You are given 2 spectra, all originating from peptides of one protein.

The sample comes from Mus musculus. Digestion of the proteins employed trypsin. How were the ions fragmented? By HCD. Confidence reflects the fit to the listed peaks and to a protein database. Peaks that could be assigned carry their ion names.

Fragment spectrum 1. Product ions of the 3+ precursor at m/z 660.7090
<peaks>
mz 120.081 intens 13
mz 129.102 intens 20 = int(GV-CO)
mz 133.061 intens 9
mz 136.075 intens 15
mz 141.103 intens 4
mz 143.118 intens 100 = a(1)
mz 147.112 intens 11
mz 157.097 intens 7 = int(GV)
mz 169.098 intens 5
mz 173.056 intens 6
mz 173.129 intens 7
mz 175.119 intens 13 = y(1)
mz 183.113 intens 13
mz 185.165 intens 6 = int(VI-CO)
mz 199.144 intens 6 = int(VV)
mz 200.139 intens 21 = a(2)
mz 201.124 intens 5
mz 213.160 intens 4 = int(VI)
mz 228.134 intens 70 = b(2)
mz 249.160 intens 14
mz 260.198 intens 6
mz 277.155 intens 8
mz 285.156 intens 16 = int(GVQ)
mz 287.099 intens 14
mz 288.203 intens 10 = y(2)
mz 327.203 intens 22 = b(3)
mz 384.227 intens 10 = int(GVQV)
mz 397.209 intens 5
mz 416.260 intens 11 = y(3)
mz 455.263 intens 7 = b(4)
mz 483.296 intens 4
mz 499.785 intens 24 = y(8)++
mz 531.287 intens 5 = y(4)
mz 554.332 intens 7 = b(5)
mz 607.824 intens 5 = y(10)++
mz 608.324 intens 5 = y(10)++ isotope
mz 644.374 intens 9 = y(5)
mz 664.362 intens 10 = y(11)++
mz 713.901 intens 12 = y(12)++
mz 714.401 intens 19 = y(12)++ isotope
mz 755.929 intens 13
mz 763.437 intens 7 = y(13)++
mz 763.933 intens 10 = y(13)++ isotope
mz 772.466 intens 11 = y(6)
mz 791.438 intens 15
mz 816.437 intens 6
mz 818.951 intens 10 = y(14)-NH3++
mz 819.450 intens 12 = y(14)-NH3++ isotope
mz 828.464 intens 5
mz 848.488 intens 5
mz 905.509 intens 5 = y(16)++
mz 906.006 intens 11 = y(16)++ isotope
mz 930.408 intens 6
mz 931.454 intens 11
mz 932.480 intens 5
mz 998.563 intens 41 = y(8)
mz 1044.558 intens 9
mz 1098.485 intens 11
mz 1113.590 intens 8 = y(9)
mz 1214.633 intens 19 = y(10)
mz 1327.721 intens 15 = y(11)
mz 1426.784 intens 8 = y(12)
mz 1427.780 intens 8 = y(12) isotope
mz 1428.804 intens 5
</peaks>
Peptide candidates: {"[Carbamidomethyl]-LGVQVVITDPEKLDQIR": 0.85}

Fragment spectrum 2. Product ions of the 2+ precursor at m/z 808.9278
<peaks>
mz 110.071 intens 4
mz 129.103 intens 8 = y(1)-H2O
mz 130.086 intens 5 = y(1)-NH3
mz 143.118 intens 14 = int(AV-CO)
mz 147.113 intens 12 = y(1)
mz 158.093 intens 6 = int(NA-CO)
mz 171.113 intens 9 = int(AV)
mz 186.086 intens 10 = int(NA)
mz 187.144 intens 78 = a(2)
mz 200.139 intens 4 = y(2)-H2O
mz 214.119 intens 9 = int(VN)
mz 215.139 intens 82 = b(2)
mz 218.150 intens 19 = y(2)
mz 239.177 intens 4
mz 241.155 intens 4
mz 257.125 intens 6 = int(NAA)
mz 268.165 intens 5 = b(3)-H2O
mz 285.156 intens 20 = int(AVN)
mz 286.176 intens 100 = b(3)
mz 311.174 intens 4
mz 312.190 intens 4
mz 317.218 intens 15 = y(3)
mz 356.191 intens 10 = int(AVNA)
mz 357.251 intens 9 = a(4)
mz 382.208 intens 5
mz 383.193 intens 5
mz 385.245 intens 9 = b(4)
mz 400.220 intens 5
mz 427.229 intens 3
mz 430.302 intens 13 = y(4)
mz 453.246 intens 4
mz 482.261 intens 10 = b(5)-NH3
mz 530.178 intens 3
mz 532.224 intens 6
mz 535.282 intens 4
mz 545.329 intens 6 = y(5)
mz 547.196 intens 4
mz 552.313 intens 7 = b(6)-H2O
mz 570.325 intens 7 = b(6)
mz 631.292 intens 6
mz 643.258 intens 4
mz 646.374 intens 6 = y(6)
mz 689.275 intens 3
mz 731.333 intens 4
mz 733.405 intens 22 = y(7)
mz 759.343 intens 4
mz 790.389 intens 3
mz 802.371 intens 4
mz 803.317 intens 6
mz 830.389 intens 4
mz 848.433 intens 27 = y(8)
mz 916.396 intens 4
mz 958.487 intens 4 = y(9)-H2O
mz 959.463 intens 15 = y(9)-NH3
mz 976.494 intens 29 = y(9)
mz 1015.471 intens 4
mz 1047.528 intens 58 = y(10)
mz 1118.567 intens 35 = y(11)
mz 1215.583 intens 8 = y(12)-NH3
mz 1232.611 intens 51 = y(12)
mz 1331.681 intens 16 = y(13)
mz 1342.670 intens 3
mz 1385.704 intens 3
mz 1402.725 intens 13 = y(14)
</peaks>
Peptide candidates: {"TLAVNAAQDSTDLVAK": 0.99}

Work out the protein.
T-complex protein 1 subunit alpha (Tcp1, P11983).

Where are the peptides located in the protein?
LGVQVVITDPEKLDQIR (248-264), TLAVNAAQDSTDLVAK (451-466).

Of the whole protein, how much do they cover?
Of 556 residues, they cover 33 (6%).